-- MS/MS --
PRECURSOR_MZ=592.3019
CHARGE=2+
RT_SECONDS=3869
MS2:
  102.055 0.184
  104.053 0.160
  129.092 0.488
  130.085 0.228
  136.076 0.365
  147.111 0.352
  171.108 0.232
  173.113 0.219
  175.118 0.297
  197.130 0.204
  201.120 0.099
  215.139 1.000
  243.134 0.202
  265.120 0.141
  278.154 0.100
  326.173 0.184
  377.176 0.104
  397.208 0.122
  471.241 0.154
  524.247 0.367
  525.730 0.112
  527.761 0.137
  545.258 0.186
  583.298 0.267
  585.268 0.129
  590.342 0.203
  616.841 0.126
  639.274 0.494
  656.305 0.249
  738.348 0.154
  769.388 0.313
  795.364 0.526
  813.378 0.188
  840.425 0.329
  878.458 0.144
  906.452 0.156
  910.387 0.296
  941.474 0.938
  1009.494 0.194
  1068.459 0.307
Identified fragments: 215.139 is a2 | 941.474 is y8 | 136.076 is imm(Y) | 840.425 is y7 | 769.388 is y6 | 175.118 is y1 | 583.298 is precursor-H2O(2+) | 243.134 is b2 | 1009.494 is b9 | 326.173 is b3-H2O | 102.055 is a1 | 471.241 is y8(2+) | 265.120 is int. TY | 397.208 is b4-H2O | 377.176 is y3
Top candidate: ELTATYKSDR (prob. 99%)
Elemental formula: C50H82N14O19
Calculated mass: 1182.5881 Da
Mass error: +1.0 ppm
Intensity explained: 45%
Protein match: Protein phosphatase 2 regulatory subunit B'epsilon (PPP2R5E, F1NLM6)
Location: 424-433
Precursor neutral mass: 1182.589 Da
Specificity: one end was not made by the enzyme
Residues whose order the peaks leave open: E1-L2, T5-K7, S8-D9

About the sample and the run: Sample origin: Gallus gallus. Sample conditions: strain: specific-pathogen-free White Leghorn; material: spleen; time: 4 days post-infection. Peptides were produced with trypsin as the protease. Data were collected on Q Exactive.